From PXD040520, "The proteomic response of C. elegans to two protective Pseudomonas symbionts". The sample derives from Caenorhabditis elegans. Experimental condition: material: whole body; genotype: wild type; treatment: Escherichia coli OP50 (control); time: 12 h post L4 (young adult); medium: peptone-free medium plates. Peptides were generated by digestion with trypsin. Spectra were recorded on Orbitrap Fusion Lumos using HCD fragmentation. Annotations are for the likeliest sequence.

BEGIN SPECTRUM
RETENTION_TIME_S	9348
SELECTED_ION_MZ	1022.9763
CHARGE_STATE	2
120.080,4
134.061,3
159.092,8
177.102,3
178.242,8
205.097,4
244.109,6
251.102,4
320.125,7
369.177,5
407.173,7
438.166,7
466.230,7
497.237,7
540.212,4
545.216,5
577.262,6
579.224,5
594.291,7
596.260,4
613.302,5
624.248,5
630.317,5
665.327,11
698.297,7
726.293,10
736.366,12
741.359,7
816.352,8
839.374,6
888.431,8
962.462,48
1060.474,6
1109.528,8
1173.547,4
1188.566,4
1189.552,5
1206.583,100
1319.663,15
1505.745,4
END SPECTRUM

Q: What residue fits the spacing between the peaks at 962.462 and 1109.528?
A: The residue mass of phenylalanine (F) is 147.068, which matches the gap of 147.066.

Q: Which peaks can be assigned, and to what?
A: y4 at 466.230 | y5 at 594.291 | y6 at 665.327 | y7 at 736.366 | y9 at 962.462 | y10 at 1109.528 | y11 at 1206.583 | y12 at 1319.663 | y13 at 1505.745 | b2 at 205.097 | b3 at 320.125 | b5 at 540.212 | b6 at 726.293 | b7 at 839.374 | y5-NH3 at 577.262 | y11-H2O at 1188.566 | y11-NH3 at 1189.552 | a2 at 177.102 | a6 at 698.297 | int. GW at 244.109 | int. PEAA at 369.177 | int. YGW at 407.173 | int. PEAAQ at 497.237 | int. PFPEAA at 613.302 | immonium F at 120.080 | immonium W at 159.092

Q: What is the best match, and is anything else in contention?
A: GFDYGWIPFPEAAQFGDK - 99%

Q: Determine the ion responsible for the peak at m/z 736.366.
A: The identity of the m/z 736.366 peak is y7: the last 7 residues (AAQFGDK), charge 1+.

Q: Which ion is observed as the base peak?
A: The ion y11 accounts for m/z 1206.583: the last 11 residues (PFPEAAQFGDK), charge 1+.

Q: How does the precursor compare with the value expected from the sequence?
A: Error +0.7 ppm vs. calculated m/z 1022.9756.

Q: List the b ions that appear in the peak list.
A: b2, b3, b5, b6 and b7.